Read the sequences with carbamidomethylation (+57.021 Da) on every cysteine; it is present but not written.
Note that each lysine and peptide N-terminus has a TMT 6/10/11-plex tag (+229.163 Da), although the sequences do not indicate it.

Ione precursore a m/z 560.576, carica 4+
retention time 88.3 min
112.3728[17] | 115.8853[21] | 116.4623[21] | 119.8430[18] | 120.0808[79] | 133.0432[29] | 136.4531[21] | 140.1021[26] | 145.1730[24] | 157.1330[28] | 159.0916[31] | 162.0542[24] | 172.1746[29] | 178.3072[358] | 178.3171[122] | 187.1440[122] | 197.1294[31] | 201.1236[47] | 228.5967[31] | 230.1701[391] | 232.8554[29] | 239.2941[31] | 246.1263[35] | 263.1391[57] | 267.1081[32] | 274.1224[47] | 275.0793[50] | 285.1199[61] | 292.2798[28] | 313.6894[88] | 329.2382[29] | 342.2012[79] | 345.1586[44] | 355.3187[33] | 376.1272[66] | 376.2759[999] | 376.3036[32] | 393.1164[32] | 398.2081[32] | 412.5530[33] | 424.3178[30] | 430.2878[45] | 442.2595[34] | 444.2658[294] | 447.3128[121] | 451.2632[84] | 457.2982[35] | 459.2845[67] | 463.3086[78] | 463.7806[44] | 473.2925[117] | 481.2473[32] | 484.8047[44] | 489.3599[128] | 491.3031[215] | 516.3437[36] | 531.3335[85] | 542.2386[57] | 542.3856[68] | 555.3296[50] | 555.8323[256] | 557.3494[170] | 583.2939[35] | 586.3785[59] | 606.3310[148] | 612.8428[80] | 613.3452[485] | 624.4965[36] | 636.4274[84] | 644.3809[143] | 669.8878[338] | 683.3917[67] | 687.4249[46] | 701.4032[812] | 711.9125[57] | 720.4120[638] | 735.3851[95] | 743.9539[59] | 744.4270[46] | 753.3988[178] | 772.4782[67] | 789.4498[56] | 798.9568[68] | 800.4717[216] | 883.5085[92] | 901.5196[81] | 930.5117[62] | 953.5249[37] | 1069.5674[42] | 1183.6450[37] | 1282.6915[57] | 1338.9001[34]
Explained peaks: 376.28 -> y1+ +K | 491.30 -> y2+ +D | 606.33 -> y3+ +D | 753.40 -> y4+ +F | 555.83 -> y5++ +K | 613.35 -> y6++ +D | 669.89 -> y7++ +L | 720.41 -> y8++ +T | 329.24 -> b1+ +V | 444.27 -> b2+ +D | 557.35 -> b3+ +I | 644.38 -> b4+ +S | 701.40 -> b5+ +G | 800.47 -> b6+ +V | 901.52 -> b7+ +T | 743.95 -> b10++ +LDK | 473.29 -> y2-H2O+ | 735.39 -> y4-H2O+ | 789.45 -> y10-H2O++ | 683.39 -> b5-H2O+ | 883.51 -> b7-H2O+ | 772.48 -> a6+ | 201.12 -> internal-IS | 586.38 -> internal-LDK | 687.42 -> internal-TLDK | 120.08 -> immonium F | 230.17 -> cleaved tag
Suggested sequence: VDISGVTLDKFDDK
Confidence in the match: confident, 99%
PTMs: only the fixed ones
Calculated monoisotopic mass: 2238.2716 Da
Matched intensity: 64%
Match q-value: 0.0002
Residues whose order the peaks leave open: none

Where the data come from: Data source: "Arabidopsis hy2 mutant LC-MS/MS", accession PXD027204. Species: Arabidopsis thaliana. Experimental condition: strain: Col-4; material: seedlings; genotype: wild type; medium: half-strength Murashige and Skoog, 1% sucrose, agar; fraction: 5. The peptides result from digestion with trypsin. The peptide ions were fragmented by HCD; the mass spectrometer was Orbitrap Fusion Lumos.